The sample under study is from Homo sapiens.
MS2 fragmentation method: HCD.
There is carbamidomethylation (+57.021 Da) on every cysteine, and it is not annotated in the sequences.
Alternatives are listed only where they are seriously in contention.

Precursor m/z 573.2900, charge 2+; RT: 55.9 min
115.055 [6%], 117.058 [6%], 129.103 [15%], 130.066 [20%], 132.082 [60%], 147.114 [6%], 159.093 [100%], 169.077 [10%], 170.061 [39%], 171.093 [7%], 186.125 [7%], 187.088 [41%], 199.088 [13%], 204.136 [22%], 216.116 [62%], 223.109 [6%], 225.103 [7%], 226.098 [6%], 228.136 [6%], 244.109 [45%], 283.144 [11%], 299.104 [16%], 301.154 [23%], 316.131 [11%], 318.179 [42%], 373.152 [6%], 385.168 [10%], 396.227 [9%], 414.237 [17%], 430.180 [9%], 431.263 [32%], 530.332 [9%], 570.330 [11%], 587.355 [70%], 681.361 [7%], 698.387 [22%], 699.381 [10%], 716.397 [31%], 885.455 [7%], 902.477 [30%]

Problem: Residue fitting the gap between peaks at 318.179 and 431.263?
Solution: A gap of 113.084 fits leucine or isoleucine (L/I), residue mass 113.084.

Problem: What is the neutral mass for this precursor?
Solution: Subtract 1.00728 from the m/z and multiply the result by 2: 1144.565 Da.

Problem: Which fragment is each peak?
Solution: 147.114 [y1]; 204.136 [y2]; 318.179 [y3]; 431.263 [y4]; 530.332 [y5]; 587.355 [y6]; 716.397 [y7]; 902.477 [y8]; 244.109 [b2]; 129.103 [y1-H2O]; 186.125 [y2-H2O]; 301.154 [y3-NH3]; 414.237 [y4-NH3]; 570.330 [y6-NH3]; 698.387 [y7-H2O]; 885.455 [y8-NH3]; 226.098 [b2-H2O]; 216.116 [a2]; 228.136 [internal LN]; 316.131 [internal WE]; 373.152 [internal WEG]; 159.093 [immonium W]

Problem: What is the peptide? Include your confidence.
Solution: GWWEGVLNGK [90%]

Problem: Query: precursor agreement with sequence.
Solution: Since the calculated m/z is 573.2905, the error works out to -1.0 ppm.

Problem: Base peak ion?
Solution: At m/z 159.093: immonium W, corresponding to the immonium ion of tryptophan.